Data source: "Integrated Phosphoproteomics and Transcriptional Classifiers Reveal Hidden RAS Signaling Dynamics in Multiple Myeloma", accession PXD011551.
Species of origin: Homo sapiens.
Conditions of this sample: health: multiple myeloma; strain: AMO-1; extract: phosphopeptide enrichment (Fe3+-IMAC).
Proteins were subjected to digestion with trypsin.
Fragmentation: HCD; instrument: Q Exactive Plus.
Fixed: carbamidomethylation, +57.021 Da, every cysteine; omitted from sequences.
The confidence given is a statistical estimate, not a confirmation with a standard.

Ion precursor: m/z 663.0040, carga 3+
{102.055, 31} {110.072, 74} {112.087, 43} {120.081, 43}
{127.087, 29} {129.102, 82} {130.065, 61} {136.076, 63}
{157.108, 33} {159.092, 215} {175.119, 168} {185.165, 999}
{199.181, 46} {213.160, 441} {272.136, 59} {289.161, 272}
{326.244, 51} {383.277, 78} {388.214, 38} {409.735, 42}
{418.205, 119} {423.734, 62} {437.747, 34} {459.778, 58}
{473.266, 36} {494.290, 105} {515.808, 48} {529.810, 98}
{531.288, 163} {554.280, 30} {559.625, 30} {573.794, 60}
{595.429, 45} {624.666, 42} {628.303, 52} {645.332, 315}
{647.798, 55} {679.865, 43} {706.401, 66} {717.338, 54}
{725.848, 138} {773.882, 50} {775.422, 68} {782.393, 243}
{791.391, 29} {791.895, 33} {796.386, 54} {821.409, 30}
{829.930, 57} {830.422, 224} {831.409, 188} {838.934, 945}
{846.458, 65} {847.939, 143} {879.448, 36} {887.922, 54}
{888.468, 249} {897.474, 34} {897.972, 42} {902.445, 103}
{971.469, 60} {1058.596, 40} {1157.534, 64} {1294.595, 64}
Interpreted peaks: 102.055 imm. E, 110.072 imm. H, 112.087 imm. R-NH3, 157.108 y1-H2O, 159.092 imm. W, 175.119 y1, 185.165 a2, 213.160 b2, 272.136 y2-NH3, 289.161 y2, 326.244 b3, 383.277 LIR internal, 418.205 y3, 459.778 b8(2+), 494.290 b9-H3PO4(2+), 529.810 b10-H3PO4(2+), 531.288 y4, 595.429 b5, 628.303 y5-NH3, 645.332 y5, 647.798 y11-H3PO4(2+), 679.865 b12-H3PO4(2+), 725.848 y12-H3PO4(2+), 782.393 y13-H3PO4(2+), 831.409 y6, 838.934 y14-H3PO4(2+), 887.922 y14(2+), 888.468 y15-H3PO4(2+), 902.445 y7, 971.469 y8-H3PO4, 1157.534 y10-H3PO4, 1294.595 y11-H3PO4
Peptide: LVLIRHGES[Phospho]AWNLENR [0.99]
Modified residues: phosphorylation on S9
Theoretical neutral mass: 1985.9837 Da
Precursor mass error: +3.3 ppm
Explained intensity: 76%
Organism: Homo sapiens
Neutral mass: 1985.990 Da
Order not shown by the fragments: L1-V2, I4-R5, H6-E8